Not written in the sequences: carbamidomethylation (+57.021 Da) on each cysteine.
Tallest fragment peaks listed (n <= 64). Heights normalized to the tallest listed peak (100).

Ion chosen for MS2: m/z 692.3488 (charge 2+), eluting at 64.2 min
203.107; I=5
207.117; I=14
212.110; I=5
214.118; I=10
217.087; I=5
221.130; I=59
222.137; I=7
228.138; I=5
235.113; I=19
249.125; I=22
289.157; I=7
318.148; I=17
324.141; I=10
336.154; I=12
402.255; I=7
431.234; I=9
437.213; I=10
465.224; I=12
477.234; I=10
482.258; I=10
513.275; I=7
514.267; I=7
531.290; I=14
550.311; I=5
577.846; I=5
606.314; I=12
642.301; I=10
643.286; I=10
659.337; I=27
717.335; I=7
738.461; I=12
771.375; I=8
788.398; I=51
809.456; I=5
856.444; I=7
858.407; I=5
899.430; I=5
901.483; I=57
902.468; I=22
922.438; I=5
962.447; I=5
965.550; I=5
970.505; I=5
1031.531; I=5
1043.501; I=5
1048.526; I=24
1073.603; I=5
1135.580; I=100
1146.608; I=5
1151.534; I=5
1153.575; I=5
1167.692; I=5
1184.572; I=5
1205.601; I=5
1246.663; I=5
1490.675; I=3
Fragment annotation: 289.157 (y2); 531.290 (y4); 659.337 (y5); 788.398 (y6); 901.483 (y7); 1048.526 (y8); 1135.580 (y9); 249.125 (b2); 336.154 (b3); 513.275 (y4-H2O); 514.267 (y4-NH3); 771.375 (y6-NH3); 1031.531 (y8-NH3); 318.148 (b3-H2O); 221.130 (a2); 477.234 (int SFLE)
Rank 1: TFSFLEQEINR (prob. 0.99)
Mods: none
Theoretical neutral mass: 1382.6830 Da
Explained intensity: 59%
Cleavages seen: 7 of 10
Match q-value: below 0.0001

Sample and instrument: This sample is of Oncorhynchus mykiss origin. Sample conditions: material: posterior intestinal mucosa; treatment: Yersinia ruckeri biotype 2 (A7959-11) bath exposure; time: 3 days post exposure; extract: FASP tryptic digest. The enzyme used for digestion was trypsin. Mass spectrometer used: TripleTOF 5600.